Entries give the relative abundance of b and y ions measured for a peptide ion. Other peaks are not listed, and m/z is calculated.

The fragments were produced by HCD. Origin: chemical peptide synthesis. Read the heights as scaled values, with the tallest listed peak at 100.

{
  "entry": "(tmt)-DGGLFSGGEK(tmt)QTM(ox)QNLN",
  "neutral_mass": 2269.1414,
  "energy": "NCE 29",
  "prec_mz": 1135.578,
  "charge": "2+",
  "peaks": [[345.197, 100, "b1"], [402.219, 11, "b2"], [459.240, 21, "b3"], [572.324, 47, "b4"], [703.888, 26, "b10++"], [719.393, 37, "b5"], [767.917, 37, "b11++"], [806.425, 26, "b6"], [818.441, 37, "b12++"], [863.446, 11, "b7"], [891.958, 16, "b13++"], [920.468, 5, "b8"], [955.988, 26, "b14++"], [1013.009, 74, "b15++"], [1049.510, 26, "b9"], [1069.551, 74, "b16++"], [1221.646, 5, "y8"], [1406.768, 5, "b10"], [1534.827, 11, "b11"], [1551.763, 5, "y12"]]
}

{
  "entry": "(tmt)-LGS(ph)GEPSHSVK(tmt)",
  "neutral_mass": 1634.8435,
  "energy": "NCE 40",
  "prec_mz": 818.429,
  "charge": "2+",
  "peaks": [[343.254, 50, "b1"], [376.276, 100, "y1"], [400.276, 20, "b2"], [475.344, 39, "y2"], [562.376, 64, "y3"], [699.435, 27, "y4"], [753.338, 7, "b5"], [786.467, 8, "y5"], [883.520, 66, "y6"], [1069.584, 8, "y8"]]
}

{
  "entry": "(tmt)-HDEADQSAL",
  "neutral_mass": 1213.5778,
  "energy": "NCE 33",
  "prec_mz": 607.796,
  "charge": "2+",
  "peaks": [[132.102, 23, "y1"], [203.139, 19, "y2"], [290.171, 6, "y3"], [341.672, 25, "b4++"], [367.229, 12, "b1"], [399.185, 100, "b5++"], [463.214, 75, "b6++"], [482.256, 15, "b2"], [506.730, 65, "b7++"], [611.299, 23, "b3"], [682.336, 33, "b4"], [797.363, 81, "b5"], [925.421, 33, "b6"], [1012.453, 15, "b7"], [1083.490, 6, "b8"]]
}

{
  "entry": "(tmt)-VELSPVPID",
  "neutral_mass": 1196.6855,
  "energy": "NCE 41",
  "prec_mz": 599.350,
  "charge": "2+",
  "peaks": [[247.129, 15, "y2"], [329.239, 23, "b1"], [344.182, 31, "y3"], [458.281, 70, "b2"], [571.365, 43, "b3"], [658.397, 100, "b4"], [755.450, 21, "b5"], [854.518, 37, "b6"]]
}